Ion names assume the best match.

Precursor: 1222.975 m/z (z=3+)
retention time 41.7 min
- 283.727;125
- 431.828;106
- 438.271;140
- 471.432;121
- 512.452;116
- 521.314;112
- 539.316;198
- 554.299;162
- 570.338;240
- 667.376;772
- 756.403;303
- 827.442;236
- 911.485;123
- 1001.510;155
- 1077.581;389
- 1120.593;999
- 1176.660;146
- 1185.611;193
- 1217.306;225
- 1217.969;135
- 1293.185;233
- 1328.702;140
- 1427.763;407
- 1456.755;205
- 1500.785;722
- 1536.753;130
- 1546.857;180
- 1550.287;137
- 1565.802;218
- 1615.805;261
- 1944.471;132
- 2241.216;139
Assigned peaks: 570.338 [y5], 756.403 [y7], 827.442 [y8], 1077.581 [y10], 1176.660 [y11], 1546.857 [y15], 1120.593 [y22(2+)], 1500.785 [y30(2+)], 438.271 [b5], 539.316 [b6], 667.376 [b8], 911.485 [b10], 1427.763 [b16], 521.314 [b6-H2O], 1217.306 [parent-NH3(3+)]
First choice: LPAGVTGAPFTAGSSLPPEALADAEAVVHLAGEPVAQR (prob. 90%)
Mods: none
Explained intensity: 66%
From protein: NAD dependent epimerase/dehydratase family protein (MXAN_0892, Q1DDX0)
Protein positions: 39-76
Taxon: Myxococcus xanthus
Observed mass: 3665.903 Da
Order taken from the database: L1-V5, G7-A8, P9-F10, T11-L16, P17-D23, A24-V27, H29-L30, G32-E33, P34-R38

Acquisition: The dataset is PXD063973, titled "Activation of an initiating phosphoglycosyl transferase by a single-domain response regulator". Origin (species): Myxococcus xanthus DK 1622. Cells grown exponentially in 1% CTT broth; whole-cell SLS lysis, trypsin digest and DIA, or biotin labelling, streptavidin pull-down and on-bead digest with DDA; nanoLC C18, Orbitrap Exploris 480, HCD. Recorded for this sample: strain: DK1622 background; material: cells. Cleavage enzyme: trypsin. Instrument used: Orbitrap Exploris 480. Fragmentation used: HCD.